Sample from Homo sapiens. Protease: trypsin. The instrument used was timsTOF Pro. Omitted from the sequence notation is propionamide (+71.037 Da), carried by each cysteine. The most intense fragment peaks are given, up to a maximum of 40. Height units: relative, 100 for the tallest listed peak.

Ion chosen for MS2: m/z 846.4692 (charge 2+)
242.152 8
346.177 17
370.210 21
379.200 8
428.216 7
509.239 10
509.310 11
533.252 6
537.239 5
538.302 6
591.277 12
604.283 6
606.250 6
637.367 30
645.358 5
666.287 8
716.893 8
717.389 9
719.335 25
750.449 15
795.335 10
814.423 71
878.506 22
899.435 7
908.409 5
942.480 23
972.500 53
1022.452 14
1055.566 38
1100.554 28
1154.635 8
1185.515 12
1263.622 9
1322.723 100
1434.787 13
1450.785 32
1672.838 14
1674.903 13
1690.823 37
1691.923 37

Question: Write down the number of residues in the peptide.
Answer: It has 15 residues.

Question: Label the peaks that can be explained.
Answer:
| m/z | ion |
|---|---|
| 533.252 | y(4) |
| 604.283 | y(5) |
| 814.423 | y(7) |
| 942.480 | y(8) |
| 1055.566 | y(9) |
| 1154.635 | y(10) |
| 1322.723 | y(12) |
| 1450.785 | y(13) |
| 242.152 | b(2) |
| 370.210 | b(3) |
| 538.302 | b(5) |
| 637.367 | b(6) |
| 750.449 | b(7) |
| 878.506 | b(8) |
| 716.893 | y(13)-18(2+) |
| 717.389 | y(13)-17(2+) |
| 1691.923 | prec |
| 509.310 | int PAVLQ |

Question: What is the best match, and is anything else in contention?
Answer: LQQPAVLQPLASCPR
Estimated confidence: very high, 99%

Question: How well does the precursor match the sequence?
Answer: The mass error is +2.9 ppm, as the calculated m/z is 846.4667.

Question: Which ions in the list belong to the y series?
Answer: y4, y5, y7, y8, y9, y10, y12 and y13.